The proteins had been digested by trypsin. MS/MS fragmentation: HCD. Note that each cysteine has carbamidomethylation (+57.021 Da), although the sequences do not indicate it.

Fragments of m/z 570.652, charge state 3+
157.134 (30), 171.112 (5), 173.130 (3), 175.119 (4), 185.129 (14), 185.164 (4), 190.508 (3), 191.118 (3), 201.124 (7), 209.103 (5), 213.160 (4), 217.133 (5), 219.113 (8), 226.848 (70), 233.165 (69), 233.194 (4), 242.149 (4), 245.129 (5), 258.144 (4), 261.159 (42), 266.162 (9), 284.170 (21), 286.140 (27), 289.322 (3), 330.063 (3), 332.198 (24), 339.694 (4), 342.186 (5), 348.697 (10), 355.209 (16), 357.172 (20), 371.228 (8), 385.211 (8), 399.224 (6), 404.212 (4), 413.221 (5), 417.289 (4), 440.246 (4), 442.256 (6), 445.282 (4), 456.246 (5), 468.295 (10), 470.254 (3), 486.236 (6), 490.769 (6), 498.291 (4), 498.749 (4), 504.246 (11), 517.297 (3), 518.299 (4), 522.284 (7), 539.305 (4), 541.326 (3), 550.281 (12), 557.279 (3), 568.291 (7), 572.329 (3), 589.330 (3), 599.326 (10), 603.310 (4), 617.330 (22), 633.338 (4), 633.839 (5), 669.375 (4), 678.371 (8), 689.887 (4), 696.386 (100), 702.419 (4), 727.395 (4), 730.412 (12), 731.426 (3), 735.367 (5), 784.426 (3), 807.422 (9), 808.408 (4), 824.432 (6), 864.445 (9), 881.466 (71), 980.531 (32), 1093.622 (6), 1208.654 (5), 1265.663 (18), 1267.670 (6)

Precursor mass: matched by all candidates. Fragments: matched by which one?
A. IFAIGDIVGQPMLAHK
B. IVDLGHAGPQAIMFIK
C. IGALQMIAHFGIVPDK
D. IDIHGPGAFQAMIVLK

Answer: A
The counts of b and y ions that match are 20 for A, 2 for B, 3 for C and 2 for D.

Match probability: 99%
Matched peaks:
- 157.134: int AI-CO
- 171.112: int IG
- 185.129: int AI
- 185.164: int IV-CO
- 191.118: int FA-CO
- 209.103: int AH
- 213.160: int IV
- 219.113: int FA
- 233.165: a2
- 242.149: int AIG
- 245.129: int ML
- 261.159: b2
- 266.162: y2-H2O
- 284.170: y2
- 286.140: int IGD
- 332.198: b3
- 342.186: int PML
- 348.697: y6^2
- 355.209: y3
- 385.211: int GDIV
- 399.224: int IGDI
- 404.212: y7-NH3^2
- 413.221: int PMLA
- 417.289: a4
- 445.282: b4
- 468.295: y4
- 490.769: y9^2
- 550.281: int PMLAH
- 589.330: a6
- 599.326: y5
- 617.330: b6
- 633.338: y12^2
- 633.839: y12^2+i
- 689.887: y13^2
- 696.386: y6
- 702.419: a7
- 730.412: b7
- 807.422: y7-NH3
- 824.432: y7
- 864.445: y8-NH3
- 881.466: y8
- 980.531: y9
- 1093.622: y10
- 1208.654: y11
- 1265.663: y12